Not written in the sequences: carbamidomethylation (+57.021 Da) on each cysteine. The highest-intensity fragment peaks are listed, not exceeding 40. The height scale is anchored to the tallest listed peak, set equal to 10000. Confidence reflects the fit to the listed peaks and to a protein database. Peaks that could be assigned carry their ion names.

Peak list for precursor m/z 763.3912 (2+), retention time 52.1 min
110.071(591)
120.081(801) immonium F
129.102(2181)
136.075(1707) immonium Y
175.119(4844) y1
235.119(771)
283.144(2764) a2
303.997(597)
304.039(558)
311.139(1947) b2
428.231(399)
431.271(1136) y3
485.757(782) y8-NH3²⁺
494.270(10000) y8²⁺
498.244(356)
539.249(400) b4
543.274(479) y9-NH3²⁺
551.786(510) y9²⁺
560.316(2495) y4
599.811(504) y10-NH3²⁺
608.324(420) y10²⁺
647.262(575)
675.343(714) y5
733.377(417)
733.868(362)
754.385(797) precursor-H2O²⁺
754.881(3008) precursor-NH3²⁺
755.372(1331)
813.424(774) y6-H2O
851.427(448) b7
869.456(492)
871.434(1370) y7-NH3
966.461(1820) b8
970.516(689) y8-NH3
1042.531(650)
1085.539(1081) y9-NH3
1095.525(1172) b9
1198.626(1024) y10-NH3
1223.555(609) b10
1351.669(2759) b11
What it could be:
- YFLDVGRDEQKR - firm
Mods: none
Elemental formula: C67H104N20O21
Calculated mass: 1524.7685 Da
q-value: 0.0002
Precursor neutral mass: 1524.768 Da
Stretches of unproven order: Y1-F2, V5-R7

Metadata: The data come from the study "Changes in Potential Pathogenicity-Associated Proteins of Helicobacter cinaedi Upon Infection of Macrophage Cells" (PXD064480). Biological source: Helicobacter cinaedi CCUG 18818 = ATCC BAA-847. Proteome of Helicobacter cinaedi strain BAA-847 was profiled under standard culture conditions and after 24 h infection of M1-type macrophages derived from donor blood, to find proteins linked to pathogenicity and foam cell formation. Experimental condition: strain: ATCC BAA-847. Protease: trypsin. Mass spectrometer used: Q Exactive HF.